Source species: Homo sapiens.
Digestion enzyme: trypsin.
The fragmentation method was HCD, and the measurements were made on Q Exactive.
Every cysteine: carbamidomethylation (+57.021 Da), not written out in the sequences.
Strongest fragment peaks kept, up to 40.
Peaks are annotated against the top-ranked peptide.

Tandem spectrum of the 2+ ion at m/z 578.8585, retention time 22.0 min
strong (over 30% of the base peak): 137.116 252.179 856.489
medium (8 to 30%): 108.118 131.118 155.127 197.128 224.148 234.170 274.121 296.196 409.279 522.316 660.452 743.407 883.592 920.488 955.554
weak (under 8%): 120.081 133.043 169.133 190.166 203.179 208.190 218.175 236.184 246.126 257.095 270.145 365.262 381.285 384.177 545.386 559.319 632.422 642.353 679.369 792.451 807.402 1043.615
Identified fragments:
mz,ion
155.127,y1 +K[Label:13C(6)15N(2)]
252.179,y2 +P
365.262,y3 +L
660.452,y6 +PVV
883.592,y8 +SK[Label:13C(6)15N(2)]
1043.615,y9 +C
522.316,y9 2+
274.121,b2 +IC
792.451,b7
137.116,y1-H2O
234.170,y2-H2O
246.126,a2
296.196,int(PVV)
384.177,int(CSK[Label:13C(6)15N(2)])
409.279,int(PVVL)
133.043,imm C(cam)
Peptide candidates:
1. ICSK[Label:13C(6)15N(2)]PVVLPK[Label:13C(6)15N(2)], firm
PTMs: a heavy SILAC label on K4 and a heavy SILAC label on K10
Molecular formula: C40[13C]12H93N9[15N]4O13S
Error: +0.3 ppm
Matched intensity: 61%
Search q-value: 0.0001
Source protein: DNA-dependent protein kinase catalytic subunit (PRKDC, P78527)
Residues: 490-499
Order not fixed by the main ion series: S3-K4, P5-V7